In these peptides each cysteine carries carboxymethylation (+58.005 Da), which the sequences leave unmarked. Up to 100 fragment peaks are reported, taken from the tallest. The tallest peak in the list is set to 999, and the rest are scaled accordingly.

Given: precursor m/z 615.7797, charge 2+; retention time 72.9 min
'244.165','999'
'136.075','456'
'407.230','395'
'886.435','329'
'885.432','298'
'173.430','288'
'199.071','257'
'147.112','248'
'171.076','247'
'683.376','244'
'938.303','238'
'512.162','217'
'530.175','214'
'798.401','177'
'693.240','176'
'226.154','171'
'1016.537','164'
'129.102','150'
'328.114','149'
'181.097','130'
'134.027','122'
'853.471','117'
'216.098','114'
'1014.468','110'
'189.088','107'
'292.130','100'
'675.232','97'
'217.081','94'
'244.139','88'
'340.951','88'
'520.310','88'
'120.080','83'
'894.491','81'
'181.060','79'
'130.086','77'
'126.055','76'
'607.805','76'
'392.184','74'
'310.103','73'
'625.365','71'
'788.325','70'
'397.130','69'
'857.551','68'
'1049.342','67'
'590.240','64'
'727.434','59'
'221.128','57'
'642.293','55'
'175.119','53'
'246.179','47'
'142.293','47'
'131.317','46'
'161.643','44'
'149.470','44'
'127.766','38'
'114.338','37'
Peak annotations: 147.112 y1 +K; 244.165 y2 +P; 407.230 y3 +Y; 520.310 y4 +L; 683.376 y5 +Y; 798.401 y6 +D; 885.432 y7 +S; 1014.468 y8 +E; 217.081 b2 +ES; 129.102 y1-H2O; 130.086 y1-NH3; 226.154 y2-H2O; 199.071 b2-H2O; 328.114 b3-H2O; 530.175 b5-H2O; 693.240 b6-H2O; 189.088 a2; 392.184 int DYL; 136.075 imm Y; 886.435 y7 iso1
Suggested sequence: ESESDYLYPK 0.99
Modified residues: none; Mass error: -0.3 ppm; Intensity explained: 59%; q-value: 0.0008; Source protein: Urokinase-type plasminogen activator (Plau, P06869); Taxon: Mus musculus; Precursor neutral mass: 1229.545 Da

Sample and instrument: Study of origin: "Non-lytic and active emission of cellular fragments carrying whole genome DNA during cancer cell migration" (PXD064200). The specimen is from Mus musculus. Peptides were generated by digestion with trypsin. Measured on Orbitrap Fusion.